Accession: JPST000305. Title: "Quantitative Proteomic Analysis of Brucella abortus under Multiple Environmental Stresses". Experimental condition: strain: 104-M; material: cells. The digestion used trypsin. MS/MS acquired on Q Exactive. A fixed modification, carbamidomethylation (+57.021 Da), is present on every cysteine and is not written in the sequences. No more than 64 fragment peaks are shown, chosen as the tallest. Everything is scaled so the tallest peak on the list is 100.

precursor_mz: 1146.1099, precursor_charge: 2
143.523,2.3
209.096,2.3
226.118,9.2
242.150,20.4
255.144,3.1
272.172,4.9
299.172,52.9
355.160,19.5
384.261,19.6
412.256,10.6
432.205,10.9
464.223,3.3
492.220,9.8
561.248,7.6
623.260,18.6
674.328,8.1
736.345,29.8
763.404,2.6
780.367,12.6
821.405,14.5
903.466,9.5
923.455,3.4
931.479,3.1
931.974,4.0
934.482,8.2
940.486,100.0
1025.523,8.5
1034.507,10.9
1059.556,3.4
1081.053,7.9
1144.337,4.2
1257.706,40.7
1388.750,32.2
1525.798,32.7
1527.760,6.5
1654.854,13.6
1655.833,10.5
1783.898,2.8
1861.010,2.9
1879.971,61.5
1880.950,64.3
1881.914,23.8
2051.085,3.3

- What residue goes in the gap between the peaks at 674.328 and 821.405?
  Gap of 147.077 observed, consistent with residue mass 147.068 for phenylalanine (F).

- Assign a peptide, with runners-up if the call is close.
  IQGIPQEHMLPLLFIECPR, probability 0.99

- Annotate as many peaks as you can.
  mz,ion
940.486,y15 2+
1879.971,y15
299.172,b3
1257.706,y10
1525.798,y12
1388.750,y11
736.345,int. PQEHML
242.150,b2
384.261,a4
355.160,int. PQE
623.260,int. PQEHM
821.405,y6
1654.854,y13
1034.507,b9
432.205,y3
412.256,b4
492.220,int. PQEH
903.466,b8
226.118,int. PQ
1025.523,y17 2+
934.482,y7
674.328,y5
1081.053,y18-NH3 2+
561.248,y4
272.172,y2
931.974,y15-NH3 2+
931.479,y15-H2O 2+
255.144,y2-NH3
763.404,y12 2+

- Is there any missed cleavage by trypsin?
  Missed sites: 0.

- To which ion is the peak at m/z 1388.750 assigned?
  You are looking at y11 at m/z 1388.750, which corresponds to the last 11 residues (MLPLLFIECPR), charge 1+.

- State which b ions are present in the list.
  b2, b3, b4, b8 and b9.